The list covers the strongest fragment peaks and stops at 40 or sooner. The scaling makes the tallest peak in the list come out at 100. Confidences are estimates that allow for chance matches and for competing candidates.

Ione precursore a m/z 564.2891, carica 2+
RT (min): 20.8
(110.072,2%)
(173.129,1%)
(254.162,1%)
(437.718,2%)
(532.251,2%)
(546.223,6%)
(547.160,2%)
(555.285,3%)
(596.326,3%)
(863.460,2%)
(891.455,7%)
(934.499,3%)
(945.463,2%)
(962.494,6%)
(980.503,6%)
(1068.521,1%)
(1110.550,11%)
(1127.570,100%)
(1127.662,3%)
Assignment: RPRADTGHAF (90%)
Mods: none | Molecular formula: C48H74N18O14 | Monoisotopic mass: 1126.5632 Da | Explained intensity: 80% | Source protein: Nuclear receptor corepressor 2 (NCOR2, Q9Y618) | Location: 1947-1956 | Precursor neutral mass: 1126.564 Da | Residues whose order the peaks leave open: R1-P2, R3-D5, T6-H8
Matched peaks:
m/z 532.251: y5
m/z 254.162: b2
m/z 596.326: b5
m/z 891.455: b8
m/z 962.494: b9
m/z 945.463: b9-NH3
m/z 863.460: a8
m/z 934.499: a9
m/z 555.285: p-H2O^2+
m/z 1127.570: p
m/z 110.072: immonium H

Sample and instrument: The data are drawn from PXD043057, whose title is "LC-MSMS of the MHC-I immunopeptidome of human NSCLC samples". Organism(s): Homo sapiens. Sample conditions: material: lung tumor tissue; clinical group: non-small cell lung carcinoma; extract: MHC class I immunoprecipitation (W6/32), eluted peptides. Prep note: protease digestion skipped. These spectra were measured on orbitrap.